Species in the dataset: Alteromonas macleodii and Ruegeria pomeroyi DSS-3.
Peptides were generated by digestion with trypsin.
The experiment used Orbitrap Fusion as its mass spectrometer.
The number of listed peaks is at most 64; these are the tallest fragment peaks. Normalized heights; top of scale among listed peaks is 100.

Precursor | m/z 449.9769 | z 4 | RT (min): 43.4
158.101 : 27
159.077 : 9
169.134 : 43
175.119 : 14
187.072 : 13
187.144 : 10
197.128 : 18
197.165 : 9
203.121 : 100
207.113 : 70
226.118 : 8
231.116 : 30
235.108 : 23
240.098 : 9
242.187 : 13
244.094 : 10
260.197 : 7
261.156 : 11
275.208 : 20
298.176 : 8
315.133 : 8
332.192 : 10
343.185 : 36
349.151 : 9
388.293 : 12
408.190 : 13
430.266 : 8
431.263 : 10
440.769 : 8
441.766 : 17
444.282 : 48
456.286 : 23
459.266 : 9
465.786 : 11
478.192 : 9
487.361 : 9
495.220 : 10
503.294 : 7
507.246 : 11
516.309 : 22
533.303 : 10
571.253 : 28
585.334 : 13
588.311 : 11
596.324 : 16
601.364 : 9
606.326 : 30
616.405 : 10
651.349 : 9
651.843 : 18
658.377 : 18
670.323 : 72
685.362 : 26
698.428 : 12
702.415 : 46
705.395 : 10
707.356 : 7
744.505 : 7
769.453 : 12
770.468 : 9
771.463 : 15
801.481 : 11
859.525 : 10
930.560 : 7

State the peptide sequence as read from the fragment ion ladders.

Neutral mass 1795.878 Da (precursor m/z 449.9769, 4+).

Beginning at water plus a proton (19.018), read the y ions from the C-terminus:
y2 275.208: +256.190 = a gap consistent with K + K
y3 388.293: +113.085 = L/I
y4 487.361: +99.068 = V
y5 616.405: +129.044 = E
y6 744.505: +128.100 = K
y7 859.525: +115.020 = D
y8 930.560: +71.035 = A
Whole peptide (MH+) minus the last y ion: 866.33 = a gap, left open

Stepping through the b ions from the N-terminus, beginning from a proton (1.007):
b2 235.108: +234.101 = perhaps A + Y, or F + S, or H + P (order unknown)
b(n) 349.151: +114.043 = a gap consistent with N, or G + G
b(n) 478.192: +129.041 = E

Given the precursor mass, the b ion at 478.192 and the y ion at 930.560 break bonds that are 389.14 apart: a gap, left open

These singly charged ions give only part of the sequence: [234.101][114.043]E[389.14]ADKEVL[256.190]. L is written for L/I.

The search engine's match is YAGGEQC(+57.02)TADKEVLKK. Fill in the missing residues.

The gap of 234.101 is YA, calculated 234.100.
The gap of 114.043 is GG, calculated 114.043.
The gap of 389.14 is QC(+57.02)T, calculated 389.137.
The gap of 256.190 is KK, calculated 256.190.
Whole peptide: calculated 1795.877 Da, measured 1795.878.

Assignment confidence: almost certain
Explained peaks: {"a2": 207.113, "b2": 235.108, "internal GGE": 244.094, "y2": 275.208, "internal GEQ": 315.133, "b4": 349.151, "y3": 388.293, "y7²⁺": 430.266, "y8²⁺": 465.786, "b5": 478.192, "y4": 487.361, "y9²⁺": 516.309, "y10²⁺": 596.324, "y5": 616.405, "y11-H2O²⁺": 651.349, "y11-NH3²⁺": 651.843, "y6": 744.505, "y7": 859.525, "y8": 930.560}